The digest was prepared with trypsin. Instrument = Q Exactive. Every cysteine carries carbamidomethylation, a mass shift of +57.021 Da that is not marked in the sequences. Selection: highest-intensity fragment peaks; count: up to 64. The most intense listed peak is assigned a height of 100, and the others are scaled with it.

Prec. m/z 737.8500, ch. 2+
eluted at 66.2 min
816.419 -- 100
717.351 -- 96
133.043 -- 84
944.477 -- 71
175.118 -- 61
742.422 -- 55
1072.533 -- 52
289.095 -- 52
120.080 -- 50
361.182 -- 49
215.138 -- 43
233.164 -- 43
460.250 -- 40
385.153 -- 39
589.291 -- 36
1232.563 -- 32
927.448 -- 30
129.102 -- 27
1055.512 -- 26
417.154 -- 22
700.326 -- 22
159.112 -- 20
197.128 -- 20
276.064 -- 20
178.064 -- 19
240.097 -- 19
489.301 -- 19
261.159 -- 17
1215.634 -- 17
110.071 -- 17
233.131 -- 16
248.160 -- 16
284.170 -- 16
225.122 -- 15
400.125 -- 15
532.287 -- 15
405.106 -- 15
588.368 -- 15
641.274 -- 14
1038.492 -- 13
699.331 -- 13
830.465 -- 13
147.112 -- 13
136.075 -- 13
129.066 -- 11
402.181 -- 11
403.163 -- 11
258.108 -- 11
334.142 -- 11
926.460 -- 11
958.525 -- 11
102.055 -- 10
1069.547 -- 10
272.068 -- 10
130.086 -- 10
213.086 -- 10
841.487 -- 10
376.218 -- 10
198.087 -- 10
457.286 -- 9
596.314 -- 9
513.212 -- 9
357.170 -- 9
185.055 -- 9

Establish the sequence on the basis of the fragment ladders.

The precursor's neutral mass is 1473.685 Da, given m/z 737.8500 and charge 2+.

y-ion ladder, read starting at the C-terminus, from H2O plus a proton (19.018):
y1 175.118: +156.100 = R
y(n) 361.182: +186.064 = a gap that fits W, or A + D, or E + G (order open)
y(n) 460.250: +99.068 = V
y(n) 589.291: +129.041 = E
y(n) 717.351: +128.060 = Q
y(n) 816.419: +99.068 = V
y(n) 944.477: +128.058 = Q
y(n) 1072.533: +128.056 = Q
y(n) 1232.563: +160.030 = C(+57.02)
The last y ion falls 242.13 short of MH+, which corresponds to a gap that fits E + L/I, or K + N (order open)

From these steps alone: <gap 242.13>CQQVQEV<gap 186.064>R.

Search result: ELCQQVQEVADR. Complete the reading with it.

Gap 242.13 -> EL (242.127)
Gap 186.064 -> AD (186.064)
Calculated mass 1473.688 Da; observed 1473.685 Da.

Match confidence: confident, 99%
Fragment ions: {"y7": 816.42, "y6": 717.35, "C(cam) immonium": 133.04, "y8": 944.48, "y1": 175.12, "y9": 1072.53, "internal CQ": 289.10, "y3": 361.18, "a2": 215.14, "y4": 460.25, "b3-18": 385.15, "y5": 589.29, "y10": 1232.56, "y8-17": 927.45, "y9-17": 1055.51, "internal CQQ": 417.15, "y6-17": 700.33, "internal QE-18": 240.10, "b2-18": 225.12, "b5-18": 641.27, "internal LCQ": 402.18, "b3": 403.16, "internal QE": 258.11, "y8-18": 926.46, "a1": 102.06, "b4-18": 513.21}